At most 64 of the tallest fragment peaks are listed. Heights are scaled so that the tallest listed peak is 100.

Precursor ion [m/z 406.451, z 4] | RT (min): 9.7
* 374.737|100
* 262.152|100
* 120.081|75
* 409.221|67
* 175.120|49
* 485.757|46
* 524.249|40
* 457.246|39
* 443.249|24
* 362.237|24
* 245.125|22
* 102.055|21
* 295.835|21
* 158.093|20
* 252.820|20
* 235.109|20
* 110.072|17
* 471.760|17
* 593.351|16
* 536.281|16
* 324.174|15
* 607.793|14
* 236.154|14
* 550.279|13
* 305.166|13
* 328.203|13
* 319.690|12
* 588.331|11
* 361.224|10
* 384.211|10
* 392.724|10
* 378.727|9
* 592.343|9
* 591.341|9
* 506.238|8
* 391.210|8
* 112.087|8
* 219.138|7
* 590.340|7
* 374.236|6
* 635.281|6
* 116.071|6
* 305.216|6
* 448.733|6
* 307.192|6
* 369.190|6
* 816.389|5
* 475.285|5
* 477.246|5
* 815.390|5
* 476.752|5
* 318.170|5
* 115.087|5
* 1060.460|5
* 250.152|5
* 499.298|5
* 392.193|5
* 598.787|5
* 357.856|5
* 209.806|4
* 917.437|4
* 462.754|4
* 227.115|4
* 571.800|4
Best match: [TMTpro]-GHREEGEDFSR
Estimated confidence: 99%
Other possibilities: nothing close
Modifications: a TMTpro tag on the N-terminus
Elemental formula: C61[13C]7H104N20[15N]2O24
Theoretical neutral mass: 1621.7769 Da
Intensity explained: 66%
Bond coverage: 10 of 10
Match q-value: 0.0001
Organism: Mus musculus
Stretches of unproven order: none
Peak identities:
* 374.737|100 <?>
* 262.152|100 <y2>
* 120.081|75 <imm F>
* 409.221|67 <y3>
* 175.120|49 <y1>
* 485.757|46 <b6²⁺>
* 524.249|40 <y4>
* 457.246|39 <b5²⁺>
* 443.249|24 <?>
* 362.237|24 <b1>
* 245.125|22 <y2-NH3>
* 102.055|21 <imm E>
* 295.835|21 <?>
* 158.093|20 <y1-NH3>
* 252.820|20 <?>
* 235.109|20 <internal FS>
* 110.072|17 <imm H>
* 471.760|17 <?>
* 593.351|16 <?>
* 536.281|16 <?>
* 324.174|15 <b6³⁺>
* 607.793|14 <b8²⁺>
* 236.154|14 <?>
* 550.279|13 <b7²⁺>
* 305.166|13 <b5³⁺>
* 328.203|13 <b3²⁺>
* 319.690|12 <b3-NH3²⁺>
* 588.331|11 <?>
* 361.224|10 <?>
* 384.211|10 <b4-NH3²⁺>
* 392.724|10 <b4²⁺>
* 378.727|9 <?>
* 592.343|9 <?>
* 591.341|9 <?>
* 506.238|8 <y4-H2O>
* 391.210|8 <y3-H2O>
* 112.087|8 <imm R-NH3>
* 219.138|7 <b3³⁺>
* 590.340|7 <?>
* 374.236|6 <?>
* 635.281|6 <y5-H2O>
* 116.071|6 <?>
* 305.216|6 <tag ion>
* 448.733|6 <b5-NH3²⁺>
* 307.192|6 <?>
* 369.190|6 <?>
* 816.389|5 <?>
* 475.285|5 <?>
* 477.246|5 <b6-NH3²⁺>
* 815.390|5 <?>
* 476.752|5 <b6-H2O²⁺>
* 318.170|5 <?>
* 115.087|5 <?>
* 1060.460|5 <?>
* 250.152|5 <b2²⁺>
* 499.298|5 <b2>
* 392.193|5 <y3-NH3>
* 598.787|5 <b8-H2O²⁺>
* 357.856|5 <?>
* 209.806|4 <?>
* 917.437|4 <?>
* 462.754|4 <?>
* 227.115|4 <?>
* 571.800|4 <?>

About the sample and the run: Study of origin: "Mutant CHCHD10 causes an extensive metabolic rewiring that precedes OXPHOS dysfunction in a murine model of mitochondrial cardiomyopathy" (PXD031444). The origin of the sample is Mus musculus. Recorded for this sample: material: heart. The digest was prepared with trypsin. Which instrument and fragmentation? Orbitrap Fusion Lumos and HCD.